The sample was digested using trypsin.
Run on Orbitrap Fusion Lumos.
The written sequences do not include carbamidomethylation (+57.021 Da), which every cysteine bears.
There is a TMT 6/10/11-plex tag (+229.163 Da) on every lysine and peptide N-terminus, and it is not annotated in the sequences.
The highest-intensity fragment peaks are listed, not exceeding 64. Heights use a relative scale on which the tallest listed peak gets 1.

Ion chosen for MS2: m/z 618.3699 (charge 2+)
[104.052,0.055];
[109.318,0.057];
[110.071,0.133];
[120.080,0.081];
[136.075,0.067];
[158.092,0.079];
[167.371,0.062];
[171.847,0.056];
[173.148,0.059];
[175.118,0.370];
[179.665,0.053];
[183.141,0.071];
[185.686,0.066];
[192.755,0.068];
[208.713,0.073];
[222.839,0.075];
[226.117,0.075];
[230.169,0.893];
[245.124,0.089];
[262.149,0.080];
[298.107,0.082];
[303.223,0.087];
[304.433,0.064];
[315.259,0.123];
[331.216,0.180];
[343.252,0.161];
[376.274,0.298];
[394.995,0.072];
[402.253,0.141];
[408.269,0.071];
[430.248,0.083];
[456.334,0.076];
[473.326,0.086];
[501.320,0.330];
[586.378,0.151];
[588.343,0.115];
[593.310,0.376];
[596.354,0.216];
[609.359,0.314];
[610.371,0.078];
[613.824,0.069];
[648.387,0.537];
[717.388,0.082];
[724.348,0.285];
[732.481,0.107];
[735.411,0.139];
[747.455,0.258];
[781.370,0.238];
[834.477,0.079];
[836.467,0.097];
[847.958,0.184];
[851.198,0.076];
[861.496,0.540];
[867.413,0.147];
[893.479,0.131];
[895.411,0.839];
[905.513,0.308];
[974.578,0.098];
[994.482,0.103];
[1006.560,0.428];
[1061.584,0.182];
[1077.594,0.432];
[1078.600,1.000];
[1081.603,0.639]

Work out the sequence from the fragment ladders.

Charge 2+ and m/z 618.3699 put the neutral mass of the precursor at 1234.725 Da.

y-ion ladder, read starting at the C-terminus, from H2O plus a proton (19.018):
y1 175.118: +156.100 = R
y2 262.149: +87.031 = S
y ion 588.343: +326.194 = a gap that this step does not resolve
y ion 735.411: +147.068 = F
y ion 834.477: +99.066 = V
y ion 905.513: +71.036 = A
The gap from the last y ion to the whole peptide (MH+) is 330.22, which corresponds to T with the terminal +229.16

b series, read from the N-terminus, starting from a proton (1.007):
b1 331.216: +330.209 = T with the terminal +229.16
b2 402.253: +71.037 = A
b3 501.320: +99.067 = V
b4 648.387: +147.067 = F
b5 747.455: +99.068 = V
b6 861.496: +114.041 = N
b7 974.578: +113.082 = L/I
Difference between MH+ less water and the last b ion: 243.14 = possibly R + S (order not shown)

Peptide: TAVFVNISR | calculated mass: 1234.724 Da. Note that the steps do not separate L from I.

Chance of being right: 0.99
Annotated peaks:
175.118 → y1
262.149 → y2
588.343 → y5
735.411 → y6
834.477 → y7
905.513 → y8
331.216 → b1
402.253 → b2
501.320 → b3
648.387 → b4
747.455 → b5
861.496 → b6
974.578 → b7
158.092 → y1-NH3
245.124 → y2-NH3
303.223 → a1
473.326 → a3
609.359 → parent-H2O²⁺
120.080 → imm. F
230.169 → cleaved tag